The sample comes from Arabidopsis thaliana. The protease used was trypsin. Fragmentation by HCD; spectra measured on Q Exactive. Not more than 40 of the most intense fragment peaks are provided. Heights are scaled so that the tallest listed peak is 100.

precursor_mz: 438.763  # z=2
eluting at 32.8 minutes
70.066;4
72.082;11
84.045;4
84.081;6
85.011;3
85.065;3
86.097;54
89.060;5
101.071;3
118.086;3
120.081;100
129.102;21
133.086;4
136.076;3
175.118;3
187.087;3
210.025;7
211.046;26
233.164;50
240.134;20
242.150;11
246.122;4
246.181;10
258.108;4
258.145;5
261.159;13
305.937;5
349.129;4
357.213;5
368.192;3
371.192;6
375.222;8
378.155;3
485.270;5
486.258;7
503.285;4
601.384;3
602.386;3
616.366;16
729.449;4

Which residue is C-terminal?
V (valine).

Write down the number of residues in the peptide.
7 residues long.

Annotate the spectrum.
118.086	y1
246.181	y2
375.222	y3
503.285	y4
616.366	y5
729.449	y6
261.159	b2
357.213	y3-H2O
486.258	y4-NH3
485.270	b4-NH3
233.164	a2
240.134	internal EK-H2O
242.150	internal LQ
258.108	internal QE
258.145	internal EK
371.192	internal LQE
72.082	immonium V
84.045	immonium E-H2O
84.081	immonium K-NH3
86.097	immonium L/I
101.071	immonium Q
120.081	immonium F

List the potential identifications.
  FLLQEKV - high, 99%

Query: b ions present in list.
b2.